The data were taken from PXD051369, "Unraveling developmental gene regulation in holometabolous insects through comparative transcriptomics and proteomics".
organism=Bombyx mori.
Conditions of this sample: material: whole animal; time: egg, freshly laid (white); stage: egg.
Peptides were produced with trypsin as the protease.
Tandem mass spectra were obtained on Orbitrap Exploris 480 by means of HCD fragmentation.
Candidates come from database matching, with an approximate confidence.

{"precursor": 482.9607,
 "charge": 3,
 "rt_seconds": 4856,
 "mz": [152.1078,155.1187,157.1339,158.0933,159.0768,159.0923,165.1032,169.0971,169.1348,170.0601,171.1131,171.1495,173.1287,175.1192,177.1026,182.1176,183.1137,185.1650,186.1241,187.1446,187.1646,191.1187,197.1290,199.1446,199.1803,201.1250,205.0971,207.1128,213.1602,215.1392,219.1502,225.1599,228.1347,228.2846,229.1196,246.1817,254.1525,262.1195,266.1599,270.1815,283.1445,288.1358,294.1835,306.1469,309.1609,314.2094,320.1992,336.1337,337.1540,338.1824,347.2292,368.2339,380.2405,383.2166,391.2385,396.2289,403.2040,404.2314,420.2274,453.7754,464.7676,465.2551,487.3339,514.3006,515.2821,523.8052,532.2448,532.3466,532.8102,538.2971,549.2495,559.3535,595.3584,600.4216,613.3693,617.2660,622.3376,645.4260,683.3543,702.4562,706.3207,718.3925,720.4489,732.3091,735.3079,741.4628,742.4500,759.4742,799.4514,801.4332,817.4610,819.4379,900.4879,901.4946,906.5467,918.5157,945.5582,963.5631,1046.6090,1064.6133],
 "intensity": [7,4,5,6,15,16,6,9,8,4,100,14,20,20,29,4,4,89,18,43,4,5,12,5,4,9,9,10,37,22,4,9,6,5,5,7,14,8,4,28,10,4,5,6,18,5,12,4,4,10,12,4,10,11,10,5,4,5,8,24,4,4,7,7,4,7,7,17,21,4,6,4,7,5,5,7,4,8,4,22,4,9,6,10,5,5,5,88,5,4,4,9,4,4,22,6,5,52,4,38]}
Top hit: AVVLTGFGGLK(cam)TVK
How sure: very likely
PTMs: carbamidomethylation on K11 | Chemical formula: C67H115N17O18 | Mass error: -0.2 ppm | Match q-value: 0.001 | Organism: Bombyx mori | Precursor neutral mass: 1445.860 Da | Order not fixed by the main ion series: A1-V2, V13-K14
Peak assignments:
| m/z | ion |
|---|---|
| 171.1131 | b2 |
| 228.1347 | int GGL |
| 246.1817 | y2 |
| 262.1195 | int GFG |
| 270.1815 | b3 |
| 288.1358 | int TGF-H2O |
| 306.1469 | int TGF |
| 314.2094 | int VLT |
| 347.2292 | y3 |
| 380.2405 | y7^2 |
| 453.7754 | y8^2 |
| 523.8052 | y10-H2O^2 |
| 532.3466 | y4 |
| 532.8102 | y10^2 |
| 645.4260 | y5 |
| 702.4562 | y6 |
| 741.4628 | y7-H2O |
| 742.4500 | y7-NH3 |
| 759.4742 | y7 |
| 906.5467 | y8 |
| 945.5582 | y9-H2O |
| 963.5631 | y9 |
| 1046.6090 | y10-H2O |
| 1064.6133 | y10 |